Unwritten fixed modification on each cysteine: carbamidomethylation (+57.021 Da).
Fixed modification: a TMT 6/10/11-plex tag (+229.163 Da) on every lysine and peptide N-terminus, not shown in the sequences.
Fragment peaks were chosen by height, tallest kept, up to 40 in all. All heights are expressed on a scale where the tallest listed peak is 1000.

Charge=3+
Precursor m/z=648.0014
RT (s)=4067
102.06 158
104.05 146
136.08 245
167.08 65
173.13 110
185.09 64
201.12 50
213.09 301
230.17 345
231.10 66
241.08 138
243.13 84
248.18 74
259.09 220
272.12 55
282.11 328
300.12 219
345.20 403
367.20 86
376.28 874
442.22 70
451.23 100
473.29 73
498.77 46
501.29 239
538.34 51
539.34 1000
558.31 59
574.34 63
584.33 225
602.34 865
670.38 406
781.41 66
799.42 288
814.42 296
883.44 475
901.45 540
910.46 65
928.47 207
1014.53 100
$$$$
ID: N(deam)GVTPDSIEEMYK
Estimated probability: 0.99
Mods: deamidation on N1; Molecular formula: C79[13C]8H138N16[15N]2O29S; Mass error: +0.9 ppm; Cleavages seen: 10 of 12; Taxon: Oreochromis niloticus; Order not shown by the fragments: G2-V3, P5-D6
Labelled peaks: {"539.34": "y_2", "376.28": "y_1", "602.34": "b_4", "901.45": "b_7", "883.44": "b_7-H2O", "670.38": "y_3", "345.20": "b_1", "230.17": "intact tag", "282.11": "int PDS-H2O", "213.09": "int PD", "814.42": "b_6", "799.42": "y_4", "136.08": "immonium Y", "501.29": "b_3", "584.33": "b_4-H2O", "259.09": "int EE", "300.12": "int PDS", "928.47": "y_5", "102.06": "immonium E", "104.05": "immonium M", "241.08": "int EE-H2O", "173.13": "int VT-CO", "1014.53": "b_8", "243.13": "int IE", "473.29": "a_3", "781.41": "y_4-H2O", "231.10": "int EE-CO", "910.46": "y_5-H2O", "185.09": "int PD-CO", "574.34": "a_4", "201.12": "int VT"}

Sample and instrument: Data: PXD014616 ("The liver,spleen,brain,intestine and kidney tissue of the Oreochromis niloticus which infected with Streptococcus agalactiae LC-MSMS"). Taxonomy: Oreochromis niloticus niloticus. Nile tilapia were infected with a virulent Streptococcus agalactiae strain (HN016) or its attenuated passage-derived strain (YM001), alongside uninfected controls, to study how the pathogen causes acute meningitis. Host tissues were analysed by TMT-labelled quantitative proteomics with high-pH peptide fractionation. Sample conditions: fraction: 5. Proteolysis: trypsin. Mass spectrometer: Q Exactive. Fragmentation method: HCD.